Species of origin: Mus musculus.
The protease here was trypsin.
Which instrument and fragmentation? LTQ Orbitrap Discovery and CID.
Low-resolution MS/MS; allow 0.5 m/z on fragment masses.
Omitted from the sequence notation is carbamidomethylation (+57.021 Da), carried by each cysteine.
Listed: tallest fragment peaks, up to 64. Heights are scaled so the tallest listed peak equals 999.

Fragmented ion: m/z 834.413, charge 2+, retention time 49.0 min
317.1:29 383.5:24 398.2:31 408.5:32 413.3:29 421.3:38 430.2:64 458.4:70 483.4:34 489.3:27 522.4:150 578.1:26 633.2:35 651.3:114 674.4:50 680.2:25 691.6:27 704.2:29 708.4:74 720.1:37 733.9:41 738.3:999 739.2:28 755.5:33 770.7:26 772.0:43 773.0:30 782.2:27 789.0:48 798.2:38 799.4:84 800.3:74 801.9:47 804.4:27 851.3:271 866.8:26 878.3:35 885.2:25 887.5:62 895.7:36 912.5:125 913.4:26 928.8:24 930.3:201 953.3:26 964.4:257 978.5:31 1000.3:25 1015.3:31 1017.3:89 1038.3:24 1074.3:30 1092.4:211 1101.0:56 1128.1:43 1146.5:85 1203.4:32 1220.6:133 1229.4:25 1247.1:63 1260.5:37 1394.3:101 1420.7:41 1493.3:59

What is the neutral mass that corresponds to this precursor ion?
1666.811 Da. Working: subtract the proton mass 1.00728 from the m/z, then multiply by 2.

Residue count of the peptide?
It contains 14 residues.

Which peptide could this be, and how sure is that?
CSSLQQLISETM(ox)VR
Confidence: firm, 99%

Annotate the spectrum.
  522.4 y4
  651.3 y5
  738.3 y6
  851.3 y7
  964.4 y8
  1092.4 y9
  1220.6 y10
  1420.7 y12
  704.2 b6
  930.3 b8
  1017.3 b9
  1146.5 b10
  1394.3 b12
  633.2 y5-H2O
  720.1 y6-H2O
  1203.4 y10-NH3
  317.1 b3-H2O
  430.2 b4-H2O
  799.4 b7-H2O
  912.5 b8-H2O
  1000.3 b9-NH3
  1229.4 b11-H2O
  739.2 y6 isotope

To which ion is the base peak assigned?
The peak at m/z 738.3 is assigned to y6, which represents the last 6 residues (SETMVR), charge 1+.